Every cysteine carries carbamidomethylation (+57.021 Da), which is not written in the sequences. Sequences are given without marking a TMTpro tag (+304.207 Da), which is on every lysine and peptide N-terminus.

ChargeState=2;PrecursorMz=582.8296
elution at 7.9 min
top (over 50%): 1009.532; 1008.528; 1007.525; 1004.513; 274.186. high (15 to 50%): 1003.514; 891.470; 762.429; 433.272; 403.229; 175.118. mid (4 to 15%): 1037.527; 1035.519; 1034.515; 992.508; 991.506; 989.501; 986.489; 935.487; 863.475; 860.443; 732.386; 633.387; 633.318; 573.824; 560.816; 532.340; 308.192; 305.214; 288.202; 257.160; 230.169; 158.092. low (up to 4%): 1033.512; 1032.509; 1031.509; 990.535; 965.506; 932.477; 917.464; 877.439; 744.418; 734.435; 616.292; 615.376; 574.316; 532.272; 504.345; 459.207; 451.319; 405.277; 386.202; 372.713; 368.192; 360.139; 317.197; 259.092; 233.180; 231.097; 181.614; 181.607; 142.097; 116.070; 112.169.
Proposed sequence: QVTEEVR, 99%
Mods: only the fixed ones
Theoretical neutral mass: 1163.6471 Da
Intensity explained: 42%
Bonds covered: 6 of 6
Source protein: Nucleoprotein TPR (TPR, P12270)
Location: 981-987
Organism: Homo sapiens
Measured neutral mass: 1163.645 Da
Order taken from the database: none
Peak identities: 274.186: y2; 891.470: b5; 175.118: y1; 762.429: b4; 433.272: b1; 403.229: y3; 532.340: b2; 633.387: b3; 732.386: y6; 863.475: a5; 257.160: y2-NH3; 158.092: y1-NH3; 573.824: precursor-H2O++; 633.318: y5; 305.214: cleaved tag; 990.535: b6; 405.277: a1; 574.316: precursor-NH3++; 734.435: a4; 360.139: int TEE; 459.207: int VTEE; 504.345: a2; 615.376: b3-H2O; 744.418: b4-H2O; 532.272: y4; 616.292: y5-NH3; 386.202: y3-NH3

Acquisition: The specimen is from Homo sapiens. Sample conditions: material: Merkel cell carcinoma cells. Proteolytic enzyme: trypsin. Run on Orbitrap Eclipse, fragmented with HCD.